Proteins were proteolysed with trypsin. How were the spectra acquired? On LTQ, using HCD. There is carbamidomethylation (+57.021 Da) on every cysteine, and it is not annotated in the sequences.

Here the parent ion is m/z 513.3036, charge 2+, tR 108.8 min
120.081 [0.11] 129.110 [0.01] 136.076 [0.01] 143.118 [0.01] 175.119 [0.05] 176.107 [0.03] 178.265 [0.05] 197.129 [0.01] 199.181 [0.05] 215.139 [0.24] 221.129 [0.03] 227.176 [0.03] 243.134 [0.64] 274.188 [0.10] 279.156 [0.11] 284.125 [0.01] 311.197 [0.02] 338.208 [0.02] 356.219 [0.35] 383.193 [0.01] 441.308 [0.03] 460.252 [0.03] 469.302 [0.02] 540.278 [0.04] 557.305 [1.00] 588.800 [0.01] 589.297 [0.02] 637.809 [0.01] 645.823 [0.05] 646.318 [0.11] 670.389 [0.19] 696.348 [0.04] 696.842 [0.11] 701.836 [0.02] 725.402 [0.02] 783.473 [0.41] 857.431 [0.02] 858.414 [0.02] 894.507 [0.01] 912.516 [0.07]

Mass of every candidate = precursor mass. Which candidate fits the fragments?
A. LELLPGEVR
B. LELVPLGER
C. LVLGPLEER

Answer: A (LELLPGEVR). Counting the matched b and y ions gives 11 for A, 6 for B and 2 for C.

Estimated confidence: 0.99
Annotation:
557.305: y5
243.134: b2
783.473: y7
356.219: b3
215.139: a2
670.389: y6
279.156: y5++
274.188: y2
912.516: y8
175.119: y1
199.181: int. LL-CO
540.278: y5-NH3
460.252: y4
441.308: a4
227.176: int. LL
469.302: b4
338.208: b3-H2O
383.193: int. PGEV
284.125: int. PGE
894.507: y8-H2O